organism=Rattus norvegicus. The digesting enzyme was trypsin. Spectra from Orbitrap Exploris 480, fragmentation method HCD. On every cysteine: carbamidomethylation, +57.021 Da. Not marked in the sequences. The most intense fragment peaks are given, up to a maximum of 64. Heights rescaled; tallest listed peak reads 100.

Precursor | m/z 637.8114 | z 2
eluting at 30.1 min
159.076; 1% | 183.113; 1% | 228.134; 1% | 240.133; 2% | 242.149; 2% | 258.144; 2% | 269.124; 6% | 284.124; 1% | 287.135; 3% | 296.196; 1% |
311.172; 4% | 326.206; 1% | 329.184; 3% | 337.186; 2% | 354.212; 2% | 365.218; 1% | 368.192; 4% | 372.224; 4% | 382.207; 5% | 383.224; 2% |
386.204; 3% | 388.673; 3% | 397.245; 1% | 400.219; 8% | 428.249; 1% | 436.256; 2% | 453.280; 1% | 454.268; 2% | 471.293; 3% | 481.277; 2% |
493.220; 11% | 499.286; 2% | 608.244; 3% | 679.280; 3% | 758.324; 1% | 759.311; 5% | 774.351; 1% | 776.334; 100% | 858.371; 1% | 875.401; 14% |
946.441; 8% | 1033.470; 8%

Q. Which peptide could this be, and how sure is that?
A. AGLSAVPADACSR, probability 99%

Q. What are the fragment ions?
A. 493.220 is y4; 608.244 is y5; 679.280 is y6; 776.334 is y7; 388.673 is y7^2+; 875.401 is y8; 946.441 is y9; 1033.470 is y10; 242.149 is b3; 329.184 is b4; 400.219 is b5; 499.286 is b6; 758.324 is y7-18; 759.311 is y7-17; 858.371 is y8-17; 311.172 is b4-18; 382.207 is b5-18; 481.277 is b6-18; 372.224 is a5; 471.293 is a6; 159.076 is internal SA; 240.133 is internal GLS-18; 258.144 is internal GLS; 284.124 is internal PAD